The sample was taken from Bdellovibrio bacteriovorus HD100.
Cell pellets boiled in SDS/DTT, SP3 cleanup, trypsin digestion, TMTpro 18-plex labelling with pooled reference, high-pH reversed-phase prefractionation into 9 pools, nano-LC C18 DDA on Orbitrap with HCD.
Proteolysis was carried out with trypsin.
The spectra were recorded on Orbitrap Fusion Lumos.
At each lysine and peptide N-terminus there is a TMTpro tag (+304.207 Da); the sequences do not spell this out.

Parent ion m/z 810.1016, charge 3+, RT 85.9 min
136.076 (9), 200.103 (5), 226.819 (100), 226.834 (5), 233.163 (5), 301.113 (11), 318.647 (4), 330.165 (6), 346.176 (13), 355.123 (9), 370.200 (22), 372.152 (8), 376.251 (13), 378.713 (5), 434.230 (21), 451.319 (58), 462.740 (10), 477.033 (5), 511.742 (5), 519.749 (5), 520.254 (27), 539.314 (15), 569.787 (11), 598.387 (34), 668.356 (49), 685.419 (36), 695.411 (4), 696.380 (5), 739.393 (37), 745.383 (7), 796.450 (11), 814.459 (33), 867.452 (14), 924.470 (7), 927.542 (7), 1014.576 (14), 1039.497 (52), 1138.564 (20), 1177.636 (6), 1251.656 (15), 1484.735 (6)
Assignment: AYEAQGDVLYSIESFK (near certain, 99%)
Mods: only the fixed ones; Chemical formula: C99[13C]14H172N20[15N]4O34; Theoretical neutral mass: 2427.2819 Da; Precursor mass error: +0.4 ppm; Share of listed intensity explained: 63%; Bonds covered: 15 of 15; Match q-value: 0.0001; Neutral mass: 2427.283 Da
Ions assigned: 451.319 y1 | 598.387 y2 | 685.419 y3 | 814.459 y4 | 927.542 y5 | 1014.576 y6 | 1177.636 y7 | 376.251 b1 | 539.314 b2 | 668.356 b3 | 739.393 b4 | 867.452 b5 | 924.470 b6 | 1039.497 b7 | 1138.564 b8 | 1251.656 b9 | 796.450 y4-H2O | 200.103 int AQ | 301.113 int QGD | 330.165 int SIE | 372.152 int AQGD | 136.076 Imm-Y